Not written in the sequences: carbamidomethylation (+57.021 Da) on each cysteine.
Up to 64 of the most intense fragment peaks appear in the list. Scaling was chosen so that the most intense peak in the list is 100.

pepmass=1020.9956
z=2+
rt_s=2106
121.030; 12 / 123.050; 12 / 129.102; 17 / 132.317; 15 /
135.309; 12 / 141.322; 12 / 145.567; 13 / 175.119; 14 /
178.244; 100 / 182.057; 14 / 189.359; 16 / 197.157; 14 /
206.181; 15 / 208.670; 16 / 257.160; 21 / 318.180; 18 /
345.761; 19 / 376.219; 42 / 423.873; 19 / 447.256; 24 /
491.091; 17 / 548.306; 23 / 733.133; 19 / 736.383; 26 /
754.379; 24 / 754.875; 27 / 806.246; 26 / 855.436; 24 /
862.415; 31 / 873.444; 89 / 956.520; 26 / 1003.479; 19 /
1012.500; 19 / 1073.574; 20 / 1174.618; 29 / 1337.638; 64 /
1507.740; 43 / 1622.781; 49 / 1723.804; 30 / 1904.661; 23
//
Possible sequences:
1) FGITDGLM(diox)TTVHSTTATQK 90%
Modifications: dioxidation on M8 | Elemental formula: C86H141N23O32S | Calculated monoisotopic mass: 2039.9834 Da | Share of listed intensity explained: 59% | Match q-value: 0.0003 | Order not shown by the fragments: F1-I3, G6-L7, T10-V11, S13-T14, T17-K19
Peak annotations: 129.102 is y1-H2O, 257.160 is y2-H2O, 318.180 is b3, 376.219 is y3, 447.256 is y4, 548.306 is y5, 736.383 is y7, 754.379 is y14^2, 754.875 is y14^2+i, 855.436 is y8-H2O, 862.415 is y16^2, 873.444 is y8, 1012.500 is parent-NH3^2, 1073.574 is y10, 1174.618 is y11, 1337.638 is y12, 1507.740 is y14, 1622.781 is y15, 1723.804 is y16

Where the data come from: The biological material was derived from Prevotella intermedia ATCC 25611 = DSM 20706. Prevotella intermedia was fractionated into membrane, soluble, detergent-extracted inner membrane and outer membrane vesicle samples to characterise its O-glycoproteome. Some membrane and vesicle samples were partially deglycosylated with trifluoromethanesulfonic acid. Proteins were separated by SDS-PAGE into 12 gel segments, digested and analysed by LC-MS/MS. Digestion protease: trypsin. The mass spectrometer used was Orbitrap Fusion Lumos, with HCD as the fragmentation method.